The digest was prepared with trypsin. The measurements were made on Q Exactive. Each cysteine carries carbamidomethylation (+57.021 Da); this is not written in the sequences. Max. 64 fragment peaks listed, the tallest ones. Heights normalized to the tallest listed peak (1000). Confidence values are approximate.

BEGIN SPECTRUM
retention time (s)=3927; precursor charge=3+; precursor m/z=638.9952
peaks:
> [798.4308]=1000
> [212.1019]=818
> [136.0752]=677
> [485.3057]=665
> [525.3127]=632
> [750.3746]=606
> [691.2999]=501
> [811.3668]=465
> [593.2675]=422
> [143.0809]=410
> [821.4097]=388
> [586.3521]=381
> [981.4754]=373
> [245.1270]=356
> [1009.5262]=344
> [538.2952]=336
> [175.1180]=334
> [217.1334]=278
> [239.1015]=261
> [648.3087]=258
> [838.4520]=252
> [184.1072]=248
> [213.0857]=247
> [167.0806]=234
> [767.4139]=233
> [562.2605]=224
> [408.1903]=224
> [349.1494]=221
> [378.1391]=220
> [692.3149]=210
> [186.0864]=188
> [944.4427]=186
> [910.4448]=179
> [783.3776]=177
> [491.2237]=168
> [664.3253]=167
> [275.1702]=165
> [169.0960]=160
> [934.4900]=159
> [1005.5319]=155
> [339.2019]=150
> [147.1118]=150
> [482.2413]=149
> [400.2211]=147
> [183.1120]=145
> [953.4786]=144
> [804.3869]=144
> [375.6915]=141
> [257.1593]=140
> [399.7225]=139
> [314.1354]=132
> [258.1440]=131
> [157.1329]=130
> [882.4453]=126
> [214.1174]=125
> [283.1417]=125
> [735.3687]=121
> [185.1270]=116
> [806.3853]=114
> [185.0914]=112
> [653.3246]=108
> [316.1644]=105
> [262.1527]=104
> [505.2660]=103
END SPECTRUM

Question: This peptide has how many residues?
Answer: A total of 17 residues.

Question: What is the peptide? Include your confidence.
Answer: RYAAEGYVAIAPDLYSR
Estimated confidence: 0.99
Also possible: none in contention

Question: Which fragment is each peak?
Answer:
- immonium Y, 136.08
- y1, 175.12
- y2-17, 245.13
- y2, 262.15
- y6^2+, 375.69
- y3-17, 408.19
- b9-18^2+, 482.24
- y4, 538.30
- b6, 648.31
- y5, 653.32
- y6, 750.37
- a7, 783.38
- y7-17, 804.39
- b7, 811.37
- y7, 821.41
- a8, 882.45
- b8, 910.44
- y8, 934.49
- a9, 953.48
- b9, 981.48
- y9, 1005.53
Apparently also in the isolation window: AAAPFYGQVPNPDTPLQK, charge 3, m/z 638.66; its peaks: b2 143.08, y1 147.11, b3 214.12, y2 275.17, y4 485.31, y5 586.35, y7 798.43, b8 806.39, y9 1009.53